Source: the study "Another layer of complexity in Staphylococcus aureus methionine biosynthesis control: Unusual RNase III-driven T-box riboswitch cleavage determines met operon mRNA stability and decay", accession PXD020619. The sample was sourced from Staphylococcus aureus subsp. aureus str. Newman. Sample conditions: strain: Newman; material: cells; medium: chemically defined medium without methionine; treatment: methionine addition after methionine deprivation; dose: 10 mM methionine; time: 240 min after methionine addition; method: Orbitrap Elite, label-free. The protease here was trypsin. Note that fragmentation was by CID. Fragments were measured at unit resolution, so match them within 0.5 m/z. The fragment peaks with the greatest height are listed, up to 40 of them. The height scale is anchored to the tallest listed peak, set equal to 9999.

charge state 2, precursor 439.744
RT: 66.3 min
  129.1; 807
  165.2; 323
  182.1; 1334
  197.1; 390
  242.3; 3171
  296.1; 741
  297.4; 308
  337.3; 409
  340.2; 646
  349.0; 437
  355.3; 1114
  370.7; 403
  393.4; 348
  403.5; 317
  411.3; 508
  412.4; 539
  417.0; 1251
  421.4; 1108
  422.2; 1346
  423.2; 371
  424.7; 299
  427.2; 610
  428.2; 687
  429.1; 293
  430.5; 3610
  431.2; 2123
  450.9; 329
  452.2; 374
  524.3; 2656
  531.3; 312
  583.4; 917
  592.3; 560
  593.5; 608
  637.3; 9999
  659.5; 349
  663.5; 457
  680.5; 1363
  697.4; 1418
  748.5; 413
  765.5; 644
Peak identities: 182.1: y1; 296.1: y2; 427.2: y3; 524.3: y4; 637.3: y5; 765.5: y6; 242.3: b2; 355.3: b3; 452.2: b4; 583.4: b5; 697.4: b6; 337.3: b3-H2O; 680.5: b6-NH3; 430.5: p-H2O++
Assignment: LKLPMNY
Confidence in the match: 0.99
Mods: none
Formula: C41H67N9O10S
Theoretical neutral mass: 877.4732 Da
Backbone bonds with an ion: 6 of 6
Source protein: Orotate phosphoribosyltransferase (pyrE, P65916)
Neutral mass: 877.473 Da